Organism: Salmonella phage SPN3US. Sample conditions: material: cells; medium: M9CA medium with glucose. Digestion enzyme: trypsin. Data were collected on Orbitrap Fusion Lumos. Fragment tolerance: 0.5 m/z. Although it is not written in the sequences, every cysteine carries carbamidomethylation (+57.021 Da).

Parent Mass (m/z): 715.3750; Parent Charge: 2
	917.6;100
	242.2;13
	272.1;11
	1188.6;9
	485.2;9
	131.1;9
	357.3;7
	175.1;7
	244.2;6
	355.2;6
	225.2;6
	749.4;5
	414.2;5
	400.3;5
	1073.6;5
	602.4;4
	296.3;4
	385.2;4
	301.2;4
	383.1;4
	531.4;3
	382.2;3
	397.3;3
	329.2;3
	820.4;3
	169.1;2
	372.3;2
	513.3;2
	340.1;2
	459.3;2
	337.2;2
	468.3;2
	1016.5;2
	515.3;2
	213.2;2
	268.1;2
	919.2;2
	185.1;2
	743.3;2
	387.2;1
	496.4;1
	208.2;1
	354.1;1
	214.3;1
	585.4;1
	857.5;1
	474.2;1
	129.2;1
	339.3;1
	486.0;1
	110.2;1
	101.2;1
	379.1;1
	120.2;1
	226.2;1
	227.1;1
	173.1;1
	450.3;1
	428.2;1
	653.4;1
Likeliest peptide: LQDGVPAFAGALDR (0.99)
Molecular formula: C63H100N18O20; Calculated monoisotopic mass: 1428.7361 Da; Precursor error: -0.5 ppm; Bond coverage: 9 of 13; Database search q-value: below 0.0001; Protein match: Uncharacterized protein (SPN3US_0039, G5DED2); Order taken from the database: L1-Q2, G10-D13
Explained peaks:
  175.1 y_1
  531.4 y_5
  602.4 y_6
  749.4 y_7
  820.4 y_8
  917.6 y_9
  459.3 y_9²⁺
  1073.6 y_11
  1188.6 y_12
  242.2 b_2
  357.3 b_3
  414.2 b_4
  272.1 y_2-H2O
  385.2 y_3-H2O
  225.2 b_2-NH3
  340.1 b_3-NH3
  397.3 b_4-NH3
  329.2 a_3
  485.2 a_5